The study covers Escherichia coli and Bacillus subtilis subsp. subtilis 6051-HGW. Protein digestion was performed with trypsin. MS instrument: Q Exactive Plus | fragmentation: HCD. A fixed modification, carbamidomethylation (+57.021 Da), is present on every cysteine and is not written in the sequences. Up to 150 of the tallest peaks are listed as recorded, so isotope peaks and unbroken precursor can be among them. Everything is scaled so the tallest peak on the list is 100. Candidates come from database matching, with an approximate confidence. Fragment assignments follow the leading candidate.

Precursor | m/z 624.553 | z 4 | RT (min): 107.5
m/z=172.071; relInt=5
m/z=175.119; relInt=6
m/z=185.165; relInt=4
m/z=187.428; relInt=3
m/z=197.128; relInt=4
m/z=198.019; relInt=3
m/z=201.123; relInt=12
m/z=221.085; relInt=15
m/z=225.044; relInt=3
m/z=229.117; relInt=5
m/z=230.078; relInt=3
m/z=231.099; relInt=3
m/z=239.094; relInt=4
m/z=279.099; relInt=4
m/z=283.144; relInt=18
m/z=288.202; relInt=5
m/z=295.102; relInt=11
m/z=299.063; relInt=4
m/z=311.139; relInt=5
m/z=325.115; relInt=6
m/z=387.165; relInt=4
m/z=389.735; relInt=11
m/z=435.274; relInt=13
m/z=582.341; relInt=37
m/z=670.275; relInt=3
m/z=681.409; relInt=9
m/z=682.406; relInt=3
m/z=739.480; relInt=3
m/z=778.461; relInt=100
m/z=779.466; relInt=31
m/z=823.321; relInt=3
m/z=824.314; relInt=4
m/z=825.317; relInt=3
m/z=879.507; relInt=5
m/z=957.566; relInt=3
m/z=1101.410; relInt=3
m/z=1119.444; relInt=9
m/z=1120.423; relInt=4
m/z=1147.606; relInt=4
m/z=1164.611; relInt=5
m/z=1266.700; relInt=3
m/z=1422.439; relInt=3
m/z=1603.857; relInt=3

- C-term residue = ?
  The residue is arginine (R).

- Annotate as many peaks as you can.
  y1 (175.119); y2 (288.202); y3 (435.274); y4 (582.341); y5 (681.409); y6 (778.461); y6++ (389.735); y7 (879.507); y10 (1164.611); b2 (311.139); b5 (670.275); y10-NH3 (1147.606); b7-H2O (823.321); b7-NH3 (824.314); b9-H2O (1101.410); a2 (283.144); int(GN) (172.071); int(PV) (197.128); int(DI-CO) (201.123); int(DI) (229.117); int(TE) (231.099); int(YD) (279.099); int(GNNT) (387.165); y6 isotope (779.466); b7-NH3 isotope (825.317)

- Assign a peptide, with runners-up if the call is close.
  FYTEEGNYDIVGNNTPVFFIR [very strong]

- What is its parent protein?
  Vegetative catalase (katA, P26901, Bacillus subtilis), residues 115 to 135.

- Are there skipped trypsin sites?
  There are none.